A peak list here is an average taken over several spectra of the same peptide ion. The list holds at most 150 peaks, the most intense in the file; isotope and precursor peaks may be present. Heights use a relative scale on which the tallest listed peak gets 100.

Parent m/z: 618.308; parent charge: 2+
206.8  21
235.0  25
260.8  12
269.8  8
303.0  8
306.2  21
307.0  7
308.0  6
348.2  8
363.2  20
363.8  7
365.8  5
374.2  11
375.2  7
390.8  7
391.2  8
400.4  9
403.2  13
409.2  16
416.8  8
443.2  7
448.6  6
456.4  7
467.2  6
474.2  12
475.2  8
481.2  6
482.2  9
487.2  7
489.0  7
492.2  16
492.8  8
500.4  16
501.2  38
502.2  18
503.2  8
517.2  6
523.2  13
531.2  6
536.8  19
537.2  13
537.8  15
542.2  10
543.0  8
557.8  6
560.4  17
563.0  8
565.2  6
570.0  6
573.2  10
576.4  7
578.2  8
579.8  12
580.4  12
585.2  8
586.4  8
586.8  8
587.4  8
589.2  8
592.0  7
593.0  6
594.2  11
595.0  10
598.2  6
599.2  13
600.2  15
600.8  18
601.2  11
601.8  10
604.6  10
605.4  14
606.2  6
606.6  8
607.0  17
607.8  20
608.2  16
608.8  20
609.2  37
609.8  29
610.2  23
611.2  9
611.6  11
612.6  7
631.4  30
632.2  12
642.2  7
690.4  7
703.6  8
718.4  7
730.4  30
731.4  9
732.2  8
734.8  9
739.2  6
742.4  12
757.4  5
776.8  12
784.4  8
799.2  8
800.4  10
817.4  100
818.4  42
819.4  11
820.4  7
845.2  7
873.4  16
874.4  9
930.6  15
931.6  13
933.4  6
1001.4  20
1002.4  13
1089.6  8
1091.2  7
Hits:
1) YAALSVMHSEK, probability 0.99
Bond coverage: 8 of 10; Residues the ladder does not order: Y1-A2, S9-E10
Ion assignments: b2+ = 235.0, b3+ = 306.2, y3+ = 363.2, y6++ = 365.8, a4+ = 391.2, y7++ = 409.2, y4-H2O+ = 482.2, y4+ = 500.4, y9++ = 501.2, b6-H2O+ = 587.4, b6+ = 605.4, precursor-H2O++ = 609.2, y5+ = 631.4, b7-H2O+ = 718.4, y6+ = 730.4, y6+ isotope = 731.4, y7-NH3+ = 800.4, y7+ = 817.4, y7+ isotope = 818.4, b8+ = 873.4, b8+ isotope = 874.4, y8+ = 930.6, y9+ = 1001.4, y9+ isotope = 1002.4, b10+ = 1089.6

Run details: Taxonomy: Danio rerio. The fragmentation method was CID. Low-resolution MS/MS; allow 0.5 m/z on fragment masses.